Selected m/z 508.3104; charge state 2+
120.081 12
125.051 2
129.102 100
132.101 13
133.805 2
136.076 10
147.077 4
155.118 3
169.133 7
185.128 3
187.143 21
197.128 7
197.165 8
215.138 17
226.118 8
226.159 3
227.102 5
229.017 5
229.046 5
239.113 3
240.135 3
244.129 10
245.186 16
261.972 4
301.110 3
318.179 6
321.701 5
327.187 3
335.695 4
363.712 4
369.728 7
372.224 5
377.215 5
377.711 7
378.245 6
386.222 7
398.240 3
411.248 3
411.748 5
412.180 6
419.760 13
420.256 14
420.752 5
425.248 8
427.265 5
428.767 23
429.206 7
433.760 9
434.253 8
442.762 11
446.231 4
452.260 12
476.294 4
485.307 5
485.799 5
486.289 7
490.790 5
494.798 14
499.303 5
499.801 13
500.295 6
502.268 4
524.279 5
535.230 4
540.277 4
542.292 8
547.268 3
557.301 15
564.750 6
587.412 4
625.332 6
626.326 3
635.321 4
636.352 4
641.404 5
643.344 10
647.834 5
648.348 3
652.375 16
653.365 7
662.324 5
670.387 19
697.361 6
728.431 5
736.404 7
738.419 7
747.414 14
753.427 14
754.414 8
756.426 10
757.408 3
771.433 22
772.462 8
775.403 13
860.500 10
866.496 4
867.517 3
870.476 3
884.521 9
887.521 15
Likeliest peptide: KDGQKLTLL
Chance of being right: 0.99
Modifications: none
Molecular formula: C45H82N12O14
Mass error: -1.1 ppm
Explained intensity: 33%
Bond coverage: 7 of 8
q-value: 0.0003
From protein: Mitochondrial glutamate carrier 1 (SLC25A22, Q9H936)
Protein positions: 96-104
Observed mass: 1014.606 Da
Fragment annotation: y(1) (132.101); b(2)-H2O (226.118); b(2)-NH3 (227.102); b(2) (244.129); y(2) (245.186); b(6)-NH3++ (327.187); b(6)++ (335.695); b(7)-H2O++ (377.215); b(7)-NH3++ (377.711); b(7)++ (386.222); b(4)-NH3 (412.180); int. GQKL (427.265); b(4) (429.206); b(8)-H2O++ (433.760); b(8)-NH3++ (434.253); b(8)++ (442.762); prec-H2O++ (499.303); prec-NH3++ (499.801); b(5)-NH3 (540.277); b(5) (557.301); y(5) (587.412); b(6)-H2O (652.375); b(6)-NH3 (653.365); b(6) (670.387); b(7)-H2O (753.427); b(7)-NH3 (754.414); b(7) (771.433); b(8)-H2O (866.496); b(8) (884.521); y(8) (887.521)

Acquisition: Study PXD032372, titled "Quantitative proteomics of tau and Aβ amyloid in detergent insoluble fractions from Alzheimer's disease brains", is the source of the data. The sample analysed here came from Homo sapiens. Sample conditions: material: frontal cortex; clinical group: Alzheimer's disease. Protease for the digest: Lys-N. Instrument and fragmentation method: Orbitrap Eclipse, HCD.